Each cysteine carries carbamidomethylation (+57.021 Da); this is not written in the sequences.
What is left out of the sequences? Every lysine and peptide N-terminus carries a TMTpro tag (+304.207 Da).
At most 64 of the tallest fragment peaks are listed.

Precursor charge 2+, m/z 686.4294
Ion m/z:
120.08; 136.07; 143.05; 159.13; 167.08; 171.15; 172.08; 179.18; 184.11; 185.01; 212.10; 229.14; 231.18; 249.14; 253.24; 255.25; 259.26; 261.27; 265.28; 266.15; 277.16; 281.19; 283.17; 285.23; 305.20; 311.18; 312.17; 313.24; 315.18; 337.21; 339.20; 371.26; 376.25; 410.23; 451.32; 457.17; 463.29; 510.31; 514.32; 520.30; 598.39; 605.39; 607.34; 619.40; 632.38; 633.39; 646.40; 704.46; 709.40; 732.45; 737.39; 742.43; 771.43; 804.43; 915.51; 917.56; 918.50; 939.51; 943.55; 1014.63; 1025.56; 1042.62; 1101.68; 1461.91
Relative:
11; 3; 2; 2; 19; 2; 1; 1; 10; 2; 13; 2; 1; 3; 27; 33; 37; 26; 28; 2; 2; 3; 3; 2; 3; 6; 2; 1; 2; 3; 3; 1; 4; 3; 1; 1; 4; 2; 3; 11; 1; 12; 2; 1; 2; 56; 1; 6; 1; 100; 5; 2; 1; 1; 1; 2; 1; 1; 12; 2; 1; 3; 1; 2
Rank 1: ASGLVPNVVVL
Match probability: 98%
Elemental formula: C57[13C]7H111N13[15N]2O17
Mass error: -1.1 ppm
Share of listed intensity explained: 40%
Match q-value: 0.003
Taxon: Cricetulus griseus
Observed mass: 1370.844 Da
Residues the ladder does not order: P6-N7, V9-L11
Peak labels: b(1) = 376.25 | b(2) = 463.29 | b(3) = 520.30 | b(4) = 633.39 | b(5) = 732.45 | b(7) = 943.55 | b(8) = 1042.62 | a(4) = 605.39 | a(8) = 1014.63

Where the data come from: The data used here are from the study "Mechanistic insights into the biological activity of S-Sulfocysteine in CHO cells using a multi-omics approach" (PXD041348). Sample origin: Cricetulus griseus. Recorded for this sample: run type: fraction series; strain: CHO-K1 GS; material: cells; extract: tryptic peptides, high pH reversed-phase fraction; fraction: fraction 3. Cleavage enzyme: trypsin. Measured on timsTOF Pro.